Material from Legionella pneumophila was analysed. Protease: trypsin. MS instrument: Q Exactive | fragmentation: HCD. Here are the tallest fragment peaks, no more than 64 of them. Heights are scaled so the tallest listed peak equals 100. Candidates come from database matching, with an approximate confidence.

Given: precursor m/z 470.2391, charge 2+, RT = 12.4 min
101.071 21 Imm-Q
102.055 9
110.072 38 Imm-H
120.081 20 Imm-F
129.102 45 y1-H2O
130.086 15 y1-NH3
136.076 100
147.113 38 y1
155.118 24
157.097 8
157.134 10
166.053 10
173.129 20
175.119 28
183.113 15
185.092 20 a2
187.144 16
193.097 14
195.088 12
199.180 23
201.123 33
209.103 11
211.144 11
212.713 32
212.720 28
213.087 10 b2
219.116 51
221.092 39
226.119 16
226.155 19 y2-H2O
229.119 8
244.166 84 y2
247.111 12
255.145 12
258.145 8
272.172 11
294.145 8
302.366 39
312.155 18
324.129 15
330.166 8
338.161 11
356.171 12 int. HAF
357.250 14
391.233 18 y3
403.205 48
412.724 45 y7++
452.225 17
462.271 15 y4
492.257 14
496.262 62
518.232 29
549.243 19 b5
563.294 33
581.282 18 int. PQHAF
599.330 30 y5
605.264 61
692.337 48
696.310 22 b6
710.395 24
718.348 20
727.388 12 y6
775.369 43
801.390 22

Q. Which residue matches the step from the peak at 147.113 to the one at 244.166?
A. The spacing comes out at 97.053. That corresponds to proline (P), residue mass 97.053.

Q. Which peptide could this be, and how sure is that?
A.
1) DPQHAFPK (prob. 0.99)

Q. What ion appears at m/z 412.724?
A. The peak at m/z 412.724 comes from y7++, that is, the last 7 residues (PQHAFPK), charge 2+.

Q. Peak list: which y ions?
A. y1, y2, y3, y4, y5, y6 and y7.

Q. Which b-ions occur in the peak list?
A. b2, b5 and b6.

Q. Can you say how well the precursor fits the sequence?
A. Against the calculated m/z of 470.2378, the error is +2.8 ppm.